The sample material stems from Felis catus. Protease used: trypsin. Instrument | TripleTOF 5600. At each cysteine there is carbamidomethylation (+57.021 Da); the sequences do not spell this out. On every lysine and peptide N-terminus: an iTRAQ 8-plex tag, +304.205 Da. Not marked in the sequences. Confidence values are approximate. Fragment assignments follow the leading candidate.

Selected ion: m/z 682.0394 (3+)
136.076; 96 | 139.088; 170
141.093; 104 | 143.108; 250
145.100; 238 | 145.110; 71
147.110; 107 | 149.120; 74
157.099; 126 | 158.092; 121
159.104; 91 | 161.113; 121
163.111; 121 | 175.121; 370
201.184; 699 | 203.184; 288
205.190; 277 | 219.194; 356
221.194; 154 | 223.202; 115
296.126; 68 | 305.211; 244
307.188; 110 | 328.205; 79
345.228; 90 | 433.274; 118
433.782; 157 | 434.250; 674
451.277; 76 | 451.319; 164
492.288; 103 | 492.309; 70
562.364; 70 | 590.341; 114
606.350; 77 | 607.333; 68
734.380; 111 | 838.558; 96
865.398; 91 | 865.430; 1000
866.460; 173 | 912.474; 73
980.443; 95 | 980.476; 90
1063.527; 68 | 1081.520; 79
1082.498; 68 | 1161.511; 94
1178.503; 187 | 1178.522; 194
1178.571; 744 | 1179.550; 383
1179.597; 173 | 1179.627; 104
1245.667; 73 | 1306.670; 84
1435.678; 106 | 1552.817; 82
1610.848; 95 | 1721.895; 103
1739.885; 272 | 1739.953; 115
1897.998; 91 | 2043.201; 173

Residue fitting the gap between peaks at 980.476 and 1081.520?
Measured gap 101.044 versus residue mass 101.048: a match to threonine (T).

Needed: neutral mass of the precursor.
With 1.00728 as the proton mass, (m/z − 1.00728) × 3 = 2043.096 Da.

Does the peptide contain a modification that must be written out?
Nope.

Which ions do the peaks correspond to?
175.121 = y1 +R; 345.228 = y3 +GL; 492.288 = y4 +F; 865.430 = y7 +MQN; 980.476 = y8 +D; 1081.520 = y9 +T; 1178.571 = y10 +P; 1610.848 = y11 +K; 434.250 = b1 +E; 433.782 = b2^2 +K; 590.341 = b5^2 +PTD; 1552.817 = b8 +MQN; 158.092 = y1-17; 1739.885 = b10-17; 838.558 = a2; 305.211 = whole tag

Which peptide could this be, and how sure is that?
1) EKPTDMQNFGLR | 0.99